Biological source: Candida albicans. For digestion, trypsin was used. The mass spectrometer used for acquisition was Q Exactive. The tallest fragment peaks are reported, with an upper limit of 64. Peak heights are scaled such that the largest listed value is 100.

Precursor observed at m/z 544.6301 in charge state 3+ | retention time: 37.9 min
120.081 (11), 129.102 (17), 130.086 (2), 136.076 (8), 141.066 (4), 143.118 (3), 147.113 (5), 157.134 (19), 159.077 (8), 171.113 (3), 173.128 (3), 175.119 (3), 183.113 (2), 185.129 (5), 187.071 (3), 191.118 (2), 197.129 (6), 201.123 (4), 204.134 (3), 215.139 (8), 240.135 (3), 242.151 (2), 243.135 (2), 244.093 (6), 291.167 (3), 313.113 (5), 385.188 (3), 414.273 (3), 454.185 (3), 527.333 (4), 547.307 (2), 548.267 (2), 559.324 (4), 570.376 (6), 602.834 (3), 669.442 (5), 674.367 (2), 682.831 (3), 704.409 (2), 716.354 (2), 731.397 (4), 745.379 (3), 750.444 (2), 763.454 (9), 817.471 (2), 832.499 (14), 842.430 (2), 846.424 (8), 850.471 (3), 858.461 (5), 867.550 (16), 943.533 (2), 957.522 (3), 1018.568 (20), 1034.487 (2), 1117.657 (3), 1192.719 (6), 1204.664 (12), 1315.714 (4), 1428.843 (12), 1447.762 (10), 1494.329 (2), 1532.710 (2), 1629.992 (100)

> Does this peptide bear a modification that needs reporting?
Modified: yes (carbamidomethylation on E7).

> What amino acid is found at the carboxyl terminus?
Lysine, written K.

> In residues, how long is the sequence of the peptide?
Number of residues: 14.

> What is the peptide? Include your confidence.
AIDQSVE(cam)YVRPLGK 90%

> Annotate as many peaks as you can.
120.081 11 n/a
129.102 17 y1-H2O+
130.086 2 y1-NH3+
136.076 8 imm Y
141.066 4 n/a
143.118 3 n/a
147.113 5 y1+
157.134 19 a2+
159.077 8 n/a
171.113 3 n/a
173.128 3 n/a
175.119 3 n/a
183.113 2 n/a
185.129 5 b2+
187.071 3 n/a
191.118 2 n/a
197.129 6 n/a
201.123 4 n/a
204.134 3 y2+
215.139 8 n/a
240.135 3 n/a
242.151 2 n/a
243.135 2 n/a
244.093 6 n/a
291.167 3 n/a
313.113 5 n/a
385.188 3 n/a
414.273 3 y4+
454.185 3 n/a
527.333 4 n/a
547.307 2 n/a
548.267 2 n/a
559.324 4 y9++
570.376 6 y5+
602.834 3 y10++
669.442 5 y6+
674.367 2 n/a
682.831 3 n/a
704.409 2 n/a
716.354 2 n/a
731.397 4 n/a
745.379 3 n/a
750.444 2 n/a
763.454 9 n/a
817.471 2 n/a
832.499 14 y7+
842.430 2 n/a
846.424 8 n/a
850.471 3 n/a
858.461 5 n/a
867.550 16 n/a
943.533 2 n/a
957.522 3 n/a
1018.568 20 y8+
1034.487 2 n/a
1117.657 3 n/a
1192.719 6 n/a
1204.664 12 y10+
1315.714 4 y11-NH3+
1428.843 12 n/a
1447.762 10 y12+
1494.329 2 n/a
1532.710 2 n/a
1629.992 100 n/a